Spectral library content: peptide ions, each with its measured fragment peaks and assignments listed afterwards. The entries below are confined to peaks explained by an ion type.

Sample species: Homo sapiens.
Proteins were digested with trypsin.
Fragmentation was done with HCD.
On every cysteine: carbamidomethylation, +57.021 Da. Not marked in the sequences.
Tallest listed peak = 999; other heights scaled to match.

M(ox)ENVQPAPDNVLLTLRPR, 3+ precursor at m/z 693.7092
101.072,16[imm. Q]  141.102,13[PA-CO internal]  169.097,16[PA internal]  186.124,15[NV-CO internal]  213.087,14[b2-CH4SO]  214.119,17[NV internal]
249.091,34[a2]  259.075,46[b2-H2O]  272.172,21[y2]  277.086,131[b2]  327.130,28[b3-CH4SO]  342.178,18[NVQ internal]
374.102,13[b3-NH3]  391.129,130[b3]  426.199,28[b4-CH4SO]  462.202,69[a4]  490.197,156[b4]  554.257,13[b5-CH4SO]
601.229,34[b5-NH3]  618.257,47[b5]  647.387,101[y11++]  672.375,14[p-CH4SO+++]  682.905,35[y12++]  688.031,21[p-NH3+++]
722.918,24[y13-NH3++]  731.432,999[y13++]  786.456,71[y14-H2O++]  786.949,246[y14-NH3++]  795.461,161[y14++]  844.996,129[y15++]
893.504,24[y16-NH3++]  902.017,121[y16++]  902.519,159[y16++ M+1]  966.537,23[y17++]
Match confidence: 99%

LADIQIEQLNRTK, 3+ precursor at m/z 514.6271
101.072,261[imm. Q]  102.056,105[imm. E]  129.103,852[y1-H2O]  130.087,175[y1-NH3]  147.113,326[y1]  157.134,825[a2]
185.129,404[b2]  248.161,200[y2]  300.156,286[b3]  357.177,256[DIQ internal]  428.215,106[ADIQ internal]  501.293,146[y8++]
518.306,186[y4]  556.317,202[y9-H2O++]  556.808,260[y9-NH3++]  565.322,238[y9++]  621.863,335[y10++]  631.392,148[y5]
679.377,999[y11++]  714.895,821[y12++]  759.449,271[y6]  888.492,478[y7]  1001.575,348[y8]
Match confidence: 99%

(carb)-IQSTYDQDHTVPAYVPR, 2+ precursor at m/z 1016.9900
157.096,28[b1]  175.118,47[y1]  216.097,30[QS internal]  255.143,115[y2-NH3]  272.171,257[y2]  285.154,180[b2]
354.178,54[b3-H2O]  371.241,76[y3]  455.225,46[b4-H2O]  520.284,33[y9++]  534.309,35[y4]  702.392,999[y6]
801.462,175[y7]  902.505,262[y8]  1039.568,277[y9]  1154.604,106[y10]  1215.469,45[b10-NH3]  1282.656,42[y11]
1397.661,52[y12]  1560.748,49[y13]
Match confidence: 99%